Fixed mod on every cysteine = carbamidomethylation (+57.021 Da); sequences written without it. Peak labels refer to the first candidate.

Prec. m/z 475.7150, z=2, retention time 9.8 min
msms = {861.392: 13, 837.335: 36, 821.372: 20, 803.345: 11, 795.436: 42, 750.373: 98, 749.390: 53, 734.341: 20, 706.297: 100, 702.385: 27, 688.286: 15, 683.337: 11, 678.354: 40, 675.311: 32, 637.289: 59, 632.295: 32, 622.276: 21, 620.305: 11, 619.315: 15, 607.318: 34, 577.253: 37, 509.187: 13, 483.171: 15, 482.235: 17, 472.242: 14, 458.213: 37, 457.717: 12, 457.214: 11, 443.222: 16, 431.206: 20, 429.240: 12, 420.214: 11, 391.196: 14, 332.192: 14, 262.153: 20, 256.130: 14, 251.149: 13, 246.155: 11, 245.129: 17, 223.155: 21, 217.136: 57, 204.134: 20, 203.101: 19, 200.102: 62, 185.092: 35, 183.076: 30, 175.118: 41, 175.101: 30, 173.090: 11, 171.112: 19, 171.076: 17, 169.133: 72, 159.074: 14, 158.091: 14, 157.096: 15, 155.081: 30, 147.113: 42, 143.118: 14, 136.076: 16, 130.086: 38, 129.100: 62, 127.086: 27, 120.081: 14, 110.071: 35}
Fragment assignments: y1 175.118 | y2 262.153 | y3 391.196 | y5 577.253 | y6 706.297 | y7 837.335 | b2 245.129 | y1-NH3 158.091 | y6-H2O 688.286 | a2 217.136
Peptide: LMEGEESR
Certainty: 99%
Runners-up: n/a
Modified residues: none
Molecular formula: C37H63N11O16S
Theoretical neutral mass: 949.4175 Da
Error: -2.2 ppm
Explained intensity: 20%
Bond coverage: 6 of 7
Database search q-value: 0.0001
Measured neutral mass: 949.415 Da
Probable second peptide in the scan: TTAAFQQGK (2+), giving y1 147.113 | b2 203.101 | y2 204.134 | y3 332.192 | y5 607.318 | y6 678.354 | y7 749.390

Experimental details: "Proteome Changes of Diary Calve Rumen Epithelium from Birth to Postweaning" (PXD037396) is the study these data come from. The sample material stems from Bos taurus. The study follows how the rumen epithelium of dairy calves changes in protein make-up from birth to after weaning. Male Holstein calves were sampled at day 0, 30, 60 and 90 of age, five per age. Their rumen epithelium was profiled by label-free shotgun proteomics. Proteolysis: trypsin. Spectra were acquired by HCD fragmentation; the instrument was Q Exactive HF.